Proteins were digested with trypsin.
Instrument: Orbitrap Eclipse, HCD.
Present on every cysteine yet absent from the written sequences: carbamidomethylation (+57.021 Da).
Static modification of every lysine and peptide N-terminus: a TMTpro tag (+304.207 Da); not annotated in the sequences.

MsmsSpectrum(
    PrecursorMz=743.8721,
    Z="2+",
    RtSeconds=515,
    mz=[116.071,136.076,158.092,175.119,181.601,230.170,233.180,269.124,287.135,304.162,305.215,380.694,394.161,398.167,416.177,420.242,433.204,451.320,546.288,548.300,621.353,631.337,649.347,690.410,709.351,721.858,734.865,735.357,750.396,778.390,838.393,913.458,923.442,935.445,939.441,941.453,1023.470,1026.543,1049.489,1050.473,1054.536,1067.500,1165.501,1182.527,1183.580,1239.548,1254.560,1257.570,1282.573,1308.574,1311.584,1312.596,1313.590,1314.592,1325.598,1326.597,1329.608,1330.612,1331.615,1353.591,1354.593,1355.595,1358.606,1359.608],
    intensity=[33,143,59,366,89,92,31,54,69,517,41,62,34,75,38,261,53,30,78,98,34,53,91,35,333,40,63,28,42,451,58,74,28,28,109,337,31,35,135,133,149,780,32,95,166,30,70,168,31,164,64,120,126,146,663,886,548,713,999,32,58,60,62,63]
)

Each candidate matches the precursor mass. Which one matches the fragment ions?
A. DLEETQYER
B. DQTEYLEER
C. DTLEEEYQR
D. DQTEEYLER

The answer is B.

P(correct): 99%
Assigned peaks:
* 136.076 = immonium Y
* 158.092 = y1-NH3
* 175.119 = y1
* 287.135 = y2-NH3
* 304.162 = y2
* 305.215 = tag ion
* 394.161 = TEY internal
* 416.177 = y3-NH3
* 420.242 = b1
* 433.204 = y3
* 546.288 = y4
* 548.300 = b2
* 621.353 = a3
* 631.337 = b3-H2O
* 649.347 = b3
* 709.351 = y5
* 734.865 = parent-H2O(2+)
* 735.357 = parent-NH3(2+)
* 750.396 = a4
* 778.390 = b4
* 838.393 = y6
* 913.458 = a5
* 923.442 = b5-H2O
* 939.441 = y7
* 941.453 = b5
* 1026.543 = a6
* 1049.489 = y8-H2O
* 1050.473 = y8-NH3
* 1054.536 = b6
* 1067.500 = y8
* 1183.580 = b7